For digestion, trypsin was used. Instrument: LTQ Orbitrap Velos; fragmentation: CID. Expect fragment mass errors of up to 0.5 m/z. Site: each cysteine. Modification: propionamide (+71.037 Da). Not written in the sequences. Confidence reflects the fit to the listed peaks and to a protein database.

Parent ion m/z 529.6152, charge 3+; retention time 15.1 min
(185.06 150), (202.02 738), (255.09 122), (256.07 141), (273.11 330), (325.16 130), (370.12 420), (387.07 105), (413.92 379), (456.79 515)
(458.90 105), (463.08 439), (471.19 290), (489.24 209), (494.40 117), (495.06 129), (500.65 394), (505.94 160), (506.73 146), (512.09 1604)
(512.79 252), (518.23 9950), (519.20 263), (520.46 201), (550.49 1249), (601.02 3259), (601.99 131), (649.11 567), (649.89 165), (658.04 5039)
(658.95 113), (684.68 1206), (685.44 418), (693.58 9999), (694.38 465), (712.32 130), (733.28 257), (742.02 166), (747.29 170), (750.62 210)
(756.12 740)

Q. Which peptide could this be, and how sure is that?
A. SNANTCVNQKPIVK (confident, 99%)

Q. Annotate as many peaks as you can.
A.
* 693.58 = y12++
* 658.04 = y11++
* 601.02 = y10++
* 550.49 = y9++
* 684.68 = y12-H2O++ or y12-NH3++
* 202.02 = b2+
* 370.12 = b4-NH3+
* 413.92 = y7++
* 273.11 = b3+
* 471.19 = b5-NH3+
* 750.62 = y13++

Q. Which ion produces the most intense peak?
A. Peak m/z 693.58 -> y12++: the last 12 residues (ANTCVNQKPIVK), charge 2+.

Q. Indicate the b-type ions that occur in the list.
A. b2 and b3.

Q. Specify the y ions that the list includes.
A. y7, y9, y10, y11, y12 and y13.